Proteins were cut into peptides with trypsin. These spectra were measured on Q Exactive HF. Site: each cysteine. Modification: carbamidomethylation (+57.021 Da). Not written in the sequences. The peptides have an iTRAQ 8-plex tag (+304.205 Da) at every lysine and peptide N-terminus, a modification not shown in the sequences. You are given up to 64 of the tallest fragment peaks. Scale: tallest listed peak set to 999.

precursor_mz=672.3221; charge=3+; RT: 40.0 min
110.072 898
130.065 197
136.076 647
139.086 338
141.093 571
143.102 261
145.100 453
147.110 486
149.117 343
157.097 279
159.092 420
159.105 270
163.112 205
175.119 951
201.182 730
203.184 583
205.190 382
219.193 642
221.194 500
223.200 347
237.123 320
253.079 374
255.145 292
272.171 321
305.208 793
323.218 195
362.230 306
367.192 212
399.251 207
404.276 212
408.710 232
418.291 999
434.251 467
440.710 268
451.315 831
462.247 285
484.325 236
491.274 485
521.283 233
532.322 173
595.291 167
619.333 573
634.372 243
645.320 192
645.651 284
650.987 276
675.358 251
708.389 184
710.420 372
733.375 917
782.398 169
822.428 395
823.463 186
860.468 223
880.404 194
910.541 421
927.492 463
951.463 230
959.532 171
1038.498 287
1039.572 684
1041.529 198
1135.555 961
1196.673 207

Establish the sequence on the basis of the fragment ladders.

With m/z 672.3221 and charge 3+, the precursor has a neutral mass of 2013.944 Da.

We read the y series from the C-terminus, starting from water plus a proton (19.018):
y1 175.119: +156.101 = R
y3 462.247: +287.128 = tentatively M + R, or T + W, order unknown
y5 675.358: +213.111 = tentatively G + R, or N + V, order unknown
y6 822.428: +147.070 = F
y7 951.463: +129.035 = E
y8 1038.498: +87.035 = S
y9 1135.555: +97.057 = P
From the final y ion to the full peptide (MH+): 879.40 = a stretch of undetermined residues

Start at 1.007 (a proton) and follow the b series from the N-terminus:
b1 362.230: +361.223 = G with the terminal +304.21
b2 491.274: +129.044 = E
b3 619.333: +128.059 = Q
b4 733.375: +114.042 = N
b5 880.404: +147.029 = M(+15.99)

That gives GEQNM[Oxidation]PSEF[213.111][287.128]R; these steps do not settle the rest.

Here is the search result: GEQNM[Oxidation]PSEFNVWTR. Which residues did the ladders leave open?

213.111 Da is NV, whose residues add up to 213.111.
287.128 Da is WT, whose residues add up to 287.127.
Whole peptide: calculated 2013.952 Da, measured 2013.944.

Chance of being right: 99%
Marked peaks: [(159.092, "imm(W)"), (175.119, "y1+"), (362.230, "b1+"), (462.247, "y3+"), (491.274, "b2+"), (619.333, "b3+"), (650.987, "precursor-CH4SO+++"), (675.358, "y5+"), (733.375, "b4+"), (822.428, "y6+"), (880.404, "b5+"), (951.463, "y7+"), (1038.498, "y8+"), (1135.555, "y9+")]
Probable second peptide in the scan: ESLPEVIPR/2 at m/z 672.40, with y2+ 272.171, y4+ 484.325, b2+ 521.283, b3+ 634.372, y6+ 710.420, b5+ 860.468, b6+ 959.532